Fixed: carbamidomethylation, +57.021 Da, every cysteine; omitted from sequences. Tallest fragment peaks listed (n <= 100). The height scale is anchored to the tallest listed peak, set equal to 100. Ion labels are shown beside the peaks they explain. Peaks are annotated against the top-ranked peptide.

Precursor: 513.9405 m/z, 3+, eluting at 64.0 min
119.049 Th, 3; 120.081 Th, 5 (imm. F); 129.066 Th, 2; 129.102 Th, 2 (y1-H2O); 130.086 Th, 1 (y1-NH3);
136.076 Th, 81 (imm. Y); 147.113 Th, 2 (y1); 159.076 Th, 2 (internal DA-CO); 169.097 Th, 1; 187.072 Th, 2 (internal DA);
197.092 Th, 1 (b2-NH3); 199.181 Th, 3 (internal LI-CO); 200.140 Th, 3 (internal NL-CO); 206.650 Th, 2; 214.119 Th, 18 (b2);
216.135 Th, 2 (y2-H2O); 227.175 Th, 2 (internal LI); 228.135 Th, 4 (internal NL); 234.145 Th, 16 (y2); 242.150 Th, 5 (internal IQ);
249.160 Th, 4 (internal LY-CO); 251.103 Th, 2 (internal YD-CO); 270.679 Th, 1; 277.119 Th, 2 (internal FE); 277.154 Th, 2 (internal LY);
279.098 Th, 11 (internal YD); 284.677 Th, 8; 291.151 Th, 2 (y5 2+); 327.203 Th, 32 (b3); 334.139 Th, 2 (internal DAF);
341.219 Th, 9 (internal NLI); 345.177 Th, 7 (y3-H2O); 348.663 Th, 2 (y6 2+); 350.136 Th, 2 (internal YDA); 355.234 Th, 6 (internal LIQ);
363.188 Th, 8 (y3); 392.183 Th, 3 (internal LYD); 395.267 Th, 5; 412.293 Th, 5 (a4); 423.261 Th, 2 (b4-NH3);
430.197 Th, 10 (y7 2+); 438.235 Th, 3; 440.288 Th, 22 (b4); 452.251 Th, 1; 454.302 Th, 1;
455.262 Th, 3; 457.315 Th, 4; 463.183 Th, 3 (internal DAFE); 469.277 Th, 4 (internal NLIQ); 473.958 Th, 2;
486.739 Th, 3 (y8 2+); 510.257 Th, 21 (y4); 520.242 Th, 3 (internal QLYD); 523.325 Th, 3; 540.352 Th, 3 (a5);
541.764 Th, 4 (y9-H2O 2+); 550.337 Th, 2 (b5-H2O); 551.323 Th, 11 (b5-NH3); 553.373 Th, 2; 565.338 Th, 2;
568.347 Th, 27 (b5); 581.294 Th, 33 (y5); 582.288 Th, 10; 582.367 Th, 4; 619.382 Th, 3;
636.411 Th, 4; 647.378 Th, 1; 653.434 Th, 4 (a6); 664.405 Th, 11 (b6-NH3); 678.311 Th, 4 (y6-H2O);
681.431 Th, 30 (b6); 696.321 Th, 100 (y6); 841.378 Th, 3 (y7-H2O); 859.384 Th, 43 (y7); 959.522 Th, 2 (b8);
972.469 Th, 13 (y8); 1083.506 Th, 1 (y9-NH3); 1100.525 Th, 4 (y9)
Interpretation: VNLIQLYDAFESK
Est. probability: 99%
Modifications: none | Theoretical neutral mass: 1538.7981 Da | Share of listed intensity explained: 90% | From protein: Myosin light chain kinase 3 (MYLK3, Q32MK0) | Position in protein: 570-582 | Order not shown by the fragments: V1-N2

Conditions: Taxon: Homo sapiens. Fragmentation method: HCD.